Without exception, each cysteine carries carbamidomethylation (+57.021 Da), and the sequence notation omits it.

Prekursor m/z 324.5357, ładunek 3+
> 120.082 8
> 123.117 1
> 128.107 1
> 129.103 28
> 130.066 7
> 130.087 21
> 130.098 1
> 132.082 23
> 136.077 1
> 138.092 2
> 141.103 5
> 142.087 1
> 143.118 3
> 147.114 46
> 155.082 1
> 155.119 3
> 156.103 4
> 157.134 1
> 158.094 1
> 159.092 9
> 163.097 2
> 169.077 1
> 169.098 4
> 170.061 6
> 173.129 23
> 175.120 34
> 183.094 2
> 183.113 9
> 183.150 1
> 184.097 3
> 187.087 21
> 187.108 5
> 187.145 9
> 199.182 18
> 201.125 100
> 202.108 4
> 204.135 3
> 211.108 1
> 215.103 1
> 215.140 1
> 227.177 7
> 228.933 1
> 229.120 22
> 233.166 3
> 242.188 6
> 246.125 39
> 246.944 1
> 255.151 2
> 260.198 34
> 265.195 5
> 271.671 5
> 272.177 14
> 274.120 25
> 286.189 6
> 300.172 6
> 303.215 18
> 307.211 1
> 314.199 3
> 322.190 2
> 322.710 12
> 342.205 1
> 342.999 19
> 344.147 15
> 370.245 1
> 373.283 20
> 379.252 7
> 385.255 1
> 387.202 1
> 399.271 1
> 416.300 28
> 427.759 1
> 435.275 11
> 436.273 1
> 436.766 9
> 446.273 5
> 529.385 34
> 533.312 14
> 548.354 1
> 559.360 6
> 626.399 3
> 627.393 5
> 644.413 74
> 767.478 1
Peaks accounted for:
175.120: y1
303.215: y2
416.300: y3
529.385: y4
265.195: y4(2+)
644.413: y5
322.710: y5(2+)
379.252: y6(2+)
436.766: y7(2+)
215.103: b2
158.094: y1-17
286.189: y2-17
399.271: y3-17
626.399: y5-18
314.199: y5-17(2+)
370.245: y6-18(2+)
427.759: y7-18(2+)
187.108: a2
342.205: LDL internal
344.147: DLD internal
Putative peptide: VDLDLIKR (0.99)
Molecular formula: C43H78N12O13
Mass error: +4.3 ppm
Backbone bonds with an ion: 7 of 7
Protein: Phenylalanine--tRNA ligase alpha subunit, cytoplasmic (At4g39280, Q9T034)
Protein's organism: Arabidopsis thaliana
Precursor neutral mass: 970.585 Da

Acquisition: Organism(s): Arabidopsis thaliana. Experimental condition: strain: Col-0; genotype: wild type; material: seedlings (cotyledons); treatment: lincomycin; time: 6 days after sowing; extract: soluble protein fraction. Cleavage enzyme: trypsin. The measurements were made on Q Exactive.